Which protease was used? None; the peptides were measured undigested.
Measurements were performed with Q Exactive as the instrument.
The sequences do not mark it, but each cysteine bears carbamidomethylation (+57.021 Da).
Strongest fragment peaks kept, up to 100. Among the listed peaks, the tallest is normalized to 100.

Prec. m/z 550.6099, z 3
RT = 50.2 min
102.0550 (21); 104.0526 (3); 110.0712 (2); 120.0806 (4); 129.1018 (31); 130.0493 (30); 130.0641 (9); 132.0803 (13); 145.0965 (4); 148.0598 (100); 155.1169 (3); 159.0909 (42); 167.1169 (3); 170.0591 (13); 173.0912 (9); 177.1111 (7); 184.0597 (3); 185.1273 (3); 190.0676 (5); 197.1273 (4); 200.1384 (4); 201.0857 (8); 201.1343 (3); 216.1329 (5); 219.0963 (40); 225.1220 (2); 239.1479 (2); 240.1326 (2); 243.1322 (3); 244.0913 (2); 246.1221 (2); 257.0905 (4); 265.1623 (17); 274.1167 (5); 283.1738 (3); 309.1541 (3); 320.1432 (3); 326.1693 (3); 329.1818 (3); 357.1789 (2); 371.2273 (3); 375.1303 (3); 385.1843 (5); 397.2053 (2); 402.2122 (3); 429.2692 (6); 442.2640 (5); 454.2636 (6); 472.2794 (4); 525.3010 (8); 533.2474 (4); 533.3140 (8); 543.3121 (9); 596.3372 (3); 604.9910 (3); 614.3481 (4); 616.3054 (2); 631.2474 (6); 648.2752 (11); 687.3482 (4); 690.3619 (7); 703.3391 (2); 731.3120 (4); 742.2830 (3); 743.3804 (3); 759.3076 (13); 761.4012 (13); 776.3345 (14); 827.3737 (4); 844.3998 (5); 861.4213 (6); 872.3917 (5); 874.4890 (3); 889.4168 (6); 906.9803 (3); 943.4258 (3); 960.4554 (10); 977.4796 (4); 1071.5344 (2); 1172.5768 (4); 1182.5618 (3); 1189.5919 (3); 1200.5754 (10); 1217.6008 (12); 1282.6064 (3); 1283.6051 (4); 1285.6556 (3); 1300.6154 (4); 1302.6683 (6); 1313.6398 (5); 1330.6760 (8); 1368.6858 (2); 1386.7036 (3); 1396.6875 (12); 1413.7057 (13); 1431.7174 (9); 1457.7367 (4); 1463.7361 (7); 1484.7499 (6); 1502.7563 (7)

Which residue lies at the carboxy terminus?
Glutamate, written E.

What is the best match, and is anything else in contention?
WSKMDQLAKELTAE
Estimated confidence: 0.99

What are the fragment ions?
y1 +E	148.0598
y2 +A	219.0963
y3 +T	320.1432
y6 +KEL	690.3619
y7 +A	761.4012
y8 +L	874.4890
y13	1463.7361
b2 +WS	274.1167
b3 +K	402.2122
b4 +M	533.2474
b5 +D	648.2752
b6 +Q	776.3345
b7 +L	889.4168
b8 +A	960.4554
b10 +KE	1217.6008
b11 +L	1330.6760
b12 +T	1431.7174
b13 +A	1502.7563
y1-18	130.0493
y2-18	201.0857
y7-18	743.3804
b3-17	385.1843
b5-17	631.2474
b6-17	759.3076
b7-17	872.3917
b8-17	943.4258
b9-17	1071.5344
b10-17	1200.5754
b11-17	1313.6398
b12-18	1413.7057
b13-18	1484.7499
a2	246.1221
a7	861.4213
a10	1189.5919
int(TA-28)	145.0965
int(TA)	173.0912
int(LA)	185.1273
int(AK)	200.1384
int(SK)	216.1329
int(EL-18)	225.1220
int(EL)	243.1322
int(DQ)	244.0913
int(AKE)	329.1818
int(KEL)	371.2273
int(MDQ)	375.1303
int(LAKE)	442.2640
immonium E	102.0550
immonium M	104.0526
immonium W	159.0909

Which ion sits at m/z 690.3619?
The ion y6 gives the peak at m/z 690.3619; it corresponds to the last 6 residues (KELTAE), charge 1+.

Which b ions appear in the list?
b2, b3, b4, b5, b6, b7, b8, b10, b11, b12 and b13.